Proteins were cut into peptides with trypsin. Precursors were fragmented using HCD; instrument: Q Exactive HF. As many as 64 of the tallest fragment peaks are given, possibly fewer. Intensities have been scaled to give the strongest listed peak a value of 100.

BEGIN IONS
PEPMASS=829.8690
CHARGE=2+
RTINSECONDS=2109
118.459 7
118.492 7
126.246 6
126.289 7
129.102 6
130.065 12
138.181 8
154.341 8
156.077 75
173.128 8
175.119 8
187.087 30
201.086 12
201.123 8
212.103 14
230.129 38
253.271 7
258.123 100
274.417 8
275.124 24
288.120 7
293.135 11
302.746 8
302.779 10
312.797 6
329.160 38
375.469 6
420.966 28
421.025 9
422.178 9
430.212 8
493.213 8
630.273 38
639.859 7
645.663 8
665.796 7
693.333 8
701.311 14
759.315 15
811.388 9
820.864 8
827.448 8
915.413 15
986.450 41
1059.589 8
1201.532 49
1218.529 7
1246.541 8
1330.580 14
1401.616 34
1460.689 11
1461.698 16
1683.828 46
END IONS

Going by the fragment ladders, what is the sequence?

Precursor m/z 829.8690 at 2+ works out to 1657.723 Da neutral mass.

y series, read from the C-terminus, beginning at water plus a proton (19.018):
y1 156.077: +137.059 = H
y2 293.135: +137.058 = H
y3 422.178: +129.043 = E
y4 493.213: +71.035 = A
y5 630.273: +137.060 = H
y6 759.315: +129.042 = E
y? 915.413: +156.098 = a gap (could be R, or G + V, in either order)
y? 986.450: +71.037 = A
y? 1201.532: +215.082 = a gap (could be N + T, or Q + S, in either order)
y? 1330.580: +129.048 = E
y? 1401.616: +71.036 = A
MH+ - last y ion: 257.11 = a gap (could be A + W, or E + Q, in either order)

b series from the N-terminal end, starting value H+ (1.007):
b2 258.123: +257.116 = a gap (could be A + W, or E + Q, in either order)
b3 329.160: +71.037 = A

Reading, N- to C-terminus: [257.116]AE[215.082]A[156.098]EHAEHH (unresolved stretches are given as masses).

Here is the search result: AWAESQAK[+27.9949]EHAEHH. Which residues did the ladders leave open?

Gap 257.116 -> AW (257.116)
Gap 215.082 -> SQ (215.091)
Gap 156.098 -> K[+27.9949] (156.090)
The peptide's calculated mass is 1657.723 Da.

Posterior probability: 0.90
Annotation:
- 156.077: y1+
- 201.086: int(AE)
- 230.129: a2+
- 258.123: b2+
- 275.124: y2-H2O+
- 288.120: int(AES)
- 293.135: y2+
- 329.160: b3+
- 422.178: y3+
- 493.213: y4+
- 630.273: y5+
- 665.796: y11++
- 701.311: y12++
- 759.315: y6+
- 820.864: precursor-H2O++
- 915.413: y7+
- 986.450: y8+
- 1201.532: y10+
- 1330.580: y11+
- 1401.616: y12+